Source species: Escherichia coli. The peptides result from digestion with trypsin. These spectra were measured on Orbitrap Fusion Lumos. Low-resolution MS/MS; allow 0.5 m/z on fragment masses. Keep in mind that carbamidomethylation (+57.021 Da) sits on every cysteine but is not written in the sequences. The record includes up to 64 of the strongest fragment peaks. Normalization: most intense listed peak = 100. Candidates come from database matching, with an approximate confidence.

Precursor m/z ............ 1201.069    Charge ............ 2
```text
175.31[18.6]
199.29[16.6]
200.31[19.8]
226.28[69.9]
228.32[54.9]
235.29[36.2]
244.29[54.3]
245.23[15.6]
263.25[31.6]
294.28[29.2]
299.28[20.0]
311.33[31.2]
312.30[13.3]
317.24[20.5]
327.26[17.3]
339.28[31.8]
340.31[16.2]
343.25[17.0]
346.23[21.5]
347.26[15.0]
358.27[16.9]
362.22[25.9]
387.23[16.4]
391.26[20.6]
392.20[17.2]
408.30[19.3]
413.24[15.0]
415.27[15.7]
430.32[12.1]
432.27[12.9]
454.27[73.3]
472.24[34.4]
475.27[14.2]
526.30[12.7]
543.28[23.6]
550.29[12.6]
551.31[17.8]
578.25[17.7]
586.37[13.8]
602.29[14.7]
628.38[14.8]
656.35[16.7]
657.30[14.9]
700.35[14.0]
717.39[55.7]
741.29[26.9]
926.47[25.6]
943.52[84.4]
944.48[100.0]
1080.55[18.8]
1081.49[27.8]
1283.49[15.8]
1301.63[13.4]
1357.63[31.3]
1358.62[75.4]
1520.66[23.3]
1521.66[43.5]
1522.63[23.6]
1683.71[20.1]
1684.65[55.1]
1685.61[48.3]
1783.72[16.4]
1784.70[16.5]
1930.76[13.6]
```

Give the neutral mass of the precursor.
Taking the proton mass 1.00728 off the m/z and then multiplying by 2 gives 2400.123 Da.

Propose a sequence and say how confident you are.
  ENIDFVYYGGYHPEMGQILR	near certain, 99%

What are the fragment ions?
m/z 175.31: y1
m/z 339.28: b3-H2O
m/z 454.27: b4-H2O
m/z 472.24: b4
m/z 586.37: y5
m/z 602.29: b5-NH3
m/z 700.35: b6-H2O or y6-NH3
m/z 717.39: y6
m/z 926.47: y8-NH3
m/z 943.52: y8
m/z 1080.55: y9
m/z 1357.63: y12
m/z 1520.66: y13
m/z 1683.71: y14
m/z 1684.65: b14
m/z 1685.61: b14 13C